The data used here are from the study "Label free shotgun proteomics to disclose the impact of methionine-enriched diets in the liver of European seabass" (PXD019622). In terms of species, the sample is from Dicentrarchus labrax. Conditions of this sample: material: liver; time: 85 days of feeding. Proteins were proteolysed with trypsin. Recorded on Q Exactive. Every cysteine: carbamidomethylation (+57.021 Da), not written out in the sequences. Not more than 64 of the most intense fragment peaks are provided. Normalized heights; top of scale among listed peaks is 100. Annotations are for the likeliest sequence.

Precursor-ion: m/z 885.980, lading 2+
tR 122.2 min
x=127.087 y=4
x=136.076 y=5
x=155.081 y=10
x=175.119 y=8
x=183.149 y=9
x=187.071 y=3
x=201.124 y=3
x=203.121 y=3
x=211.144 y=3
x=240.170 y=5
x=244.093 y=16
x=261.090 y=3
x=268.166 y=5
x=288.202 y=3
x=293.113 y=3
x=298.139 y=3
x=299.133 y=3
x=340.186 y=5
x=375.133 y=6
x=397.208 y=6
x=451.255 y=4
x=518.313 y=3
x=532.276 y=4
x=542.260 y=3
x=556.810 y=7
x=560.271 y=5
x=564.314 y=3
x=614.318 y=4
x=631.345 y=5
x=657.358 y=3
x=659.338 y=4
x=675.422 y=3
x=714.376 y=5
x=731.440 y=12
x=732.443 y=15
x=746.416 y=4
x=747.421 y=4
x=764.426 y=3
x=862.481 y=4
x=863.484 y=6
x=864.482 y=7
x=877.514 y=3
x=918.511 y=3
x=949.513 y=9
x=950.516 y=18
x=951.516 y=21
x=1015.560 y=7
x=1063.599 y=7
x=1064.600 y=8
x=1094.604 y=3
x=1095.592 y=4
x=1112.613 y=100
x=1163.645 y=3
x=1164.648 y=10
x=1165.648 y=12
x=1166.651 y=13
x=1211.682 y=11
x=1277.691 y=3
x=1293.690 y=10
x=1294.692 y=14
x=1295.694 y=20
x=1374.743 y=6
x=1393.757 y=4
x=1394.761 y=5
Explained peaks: 127.087 (a2) | 136.076 (imm(Y)) | 155.081 (b2) | 175.119 (y1) | 183.149 (internal PI-28) | 201.124 (internal TV) | 211.144 (internal PI) | 240.170 (a3) | 268.166 (b3) | 288.202 (y2) | 293.113 (internal EY) | 340.186 (internal PIE) | 397.208 (b4) | 518.313 (y4) | 532.276 (a5) | 542.260 (b5-18) | 556.810 (y10^2) | 560.271 (b5) | 631.345 (a6) | 659.338 (b6) | 746.416 (y6) | 918.511 (y8) | 1015.560 (y9) | 1094.604 (y10-18) | 1095.592 (y10-17) | 1112.613 (y10) | 1211.682 (y11) | 1374.743 (y12)
Likeliest peptide: GPIEYVPPATVEVMLR (very strong)
Modifications: none; Elemental formula: C81H131N19O23S; Theoretical neutral mass: 1769.9386 Da; Explained intensity: 46%; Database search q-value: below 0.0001; From protein: Major vault protein (mvp, A0A8C4DMN4); Position in protein: 396-411; Species: Dicentrarchus labrax; Residues whose order the peaks leave open: G1-P2, A9-T10, V11-E12, V13-M14